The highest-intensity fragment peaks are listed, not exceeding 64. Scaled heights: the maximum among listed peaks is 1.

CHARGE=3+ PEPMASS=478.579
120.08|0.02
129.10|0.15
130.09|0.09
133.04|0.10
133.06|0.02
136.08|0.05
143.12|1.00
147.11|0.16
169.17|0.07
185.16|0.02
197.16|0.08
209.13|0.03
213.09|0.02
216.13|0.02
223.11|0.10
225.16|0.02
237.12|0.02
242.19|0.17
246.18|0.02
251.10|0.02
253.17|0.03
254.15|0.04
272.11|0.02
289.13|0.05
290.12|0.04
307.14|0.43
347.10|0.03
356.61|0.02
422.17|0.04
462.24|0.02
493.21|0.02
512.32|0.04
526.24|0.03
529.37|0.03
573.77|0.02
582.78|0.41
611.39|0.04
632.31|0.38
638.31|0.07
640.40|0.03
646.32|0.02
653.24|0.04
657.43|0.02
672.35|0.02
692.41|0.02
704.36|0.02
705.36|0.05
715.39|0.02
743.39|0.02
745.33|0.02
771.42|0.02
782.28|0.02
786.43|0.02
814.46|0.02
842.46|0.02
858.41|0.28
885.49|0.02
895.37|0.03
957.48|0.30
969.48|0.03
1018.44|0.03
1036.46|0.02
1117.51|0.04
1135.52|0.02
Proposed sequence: (cam)-IVLRLEC(cam)ADC(cam)K, probability 0.90
PTMs: carbamidomethylation on the N-terminus, carbamidomethylation on C7 and carbamidomethylation on C10
Theoretical neutral mass: 1432.7167 Da
Intensity explained: 64%
Source protein: 60S ribosomal protein L44 (LOC113497181, A0A7E5VVU2)
Neutral mass: 1432.715 Da
Fragment annotation: y1-H2O = 129.10, y1-NH3 = 130.09, imm. C(cam) = 133.04, a1 = 143.12, y1 = 147.11, a2 = 242.19, y2-H2O = 289.13, y2-NH3 = 290.12, y2 = 307.14, internal C(cam)AD = 347.10, y3 = 422.17, y4 = 493.21, internal LRLE = 512.32, y8++ = 526.24, y9-H2O++ = 573.77, y9++ = 582.78, y10++ = 632.31, y5 = 653.24, y6 = 782.28, y7 = 895.37

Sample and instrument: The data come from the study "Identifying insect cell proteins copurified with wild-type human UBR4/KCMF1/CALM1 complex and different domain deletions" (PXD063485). organism=Trichoplusia ni. enzyme=trypsin. Instrument: Orbitrap Exploris 480 (fragmentation by HCD).